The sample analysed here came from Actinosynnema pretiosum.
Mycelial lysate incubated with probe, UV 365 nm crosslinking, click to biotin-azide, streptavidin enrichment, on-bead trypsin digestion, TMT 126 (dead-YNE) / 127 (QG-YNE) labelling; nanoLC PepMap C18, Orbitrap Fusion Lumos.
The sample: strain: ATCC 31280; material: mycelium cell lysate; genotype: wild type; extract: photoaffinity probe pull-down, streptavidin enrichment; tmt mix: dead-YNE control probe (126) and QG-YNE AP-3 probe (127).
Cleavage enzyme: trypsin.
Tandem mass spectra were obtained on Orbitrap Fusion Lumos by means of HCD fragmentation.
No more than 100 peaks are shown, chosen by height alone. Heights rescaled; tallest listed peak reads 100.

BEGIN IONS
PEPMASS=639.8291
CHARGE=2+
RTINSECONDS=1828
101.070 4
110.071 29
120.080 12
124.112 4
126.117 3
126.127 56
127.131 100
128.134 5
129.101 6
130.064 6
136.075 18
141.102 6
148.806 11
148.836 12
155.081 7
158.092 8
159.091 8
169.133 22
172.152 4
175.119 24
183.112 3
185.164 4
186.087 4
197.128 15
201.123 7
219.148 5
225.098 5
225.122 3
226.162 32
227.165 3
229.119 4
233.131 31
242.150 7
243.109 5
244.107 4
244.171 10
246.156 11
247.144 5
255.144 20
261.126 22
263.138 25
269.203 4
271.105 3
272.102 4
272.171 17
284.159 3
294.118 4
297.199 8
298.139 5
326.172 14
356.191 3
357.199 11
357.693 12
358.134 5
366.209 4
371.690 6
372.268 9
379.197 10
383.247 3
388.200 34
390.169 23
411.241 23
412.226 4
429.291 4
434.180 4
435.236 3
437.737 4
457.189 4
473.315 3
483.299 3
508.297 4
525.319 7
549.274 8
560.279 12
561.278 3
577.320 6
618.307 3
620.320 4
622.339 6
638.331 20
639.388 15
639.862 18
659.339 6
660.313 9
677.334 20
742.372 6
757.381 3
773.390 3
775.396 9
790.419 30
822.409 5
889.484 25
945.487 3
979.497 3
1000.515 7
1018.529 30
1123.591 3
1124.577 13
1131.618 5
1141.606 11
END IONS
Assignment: M[+15.9949]LEVIQNYPR, confident
Modified residues: oxidation on M1; Elemental formula: C56H91N15O17S; Precursor mass error: -0.1 ppm; Cleavages seen: 9 of 9; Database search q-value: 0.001; From protein: NAD-glutamate dehydrogenase (KCV87_14920, A0AA45LC79); Taxon: Actinosynnema pretiosum; Order taken from the database: none
Explained peaks: y1 175.119, y2 272.171, y3 435.236, y4 549.274, y5 677.334, y6 790.419, y7 889.484, y8 1018.529, y9 1131.618, b2 261.126, b3 390.169, y1-NH3 158.092, y2-NH3 255.144, y5-NH3 660.313, y6-NH3 773.390, y8-H2O 1000.515, b2-CH4SO 197.128, b3-CH4SO 326.172, a2 233.131, int. IQN 356.191, imm. Q 101.070, imm. Y 136.075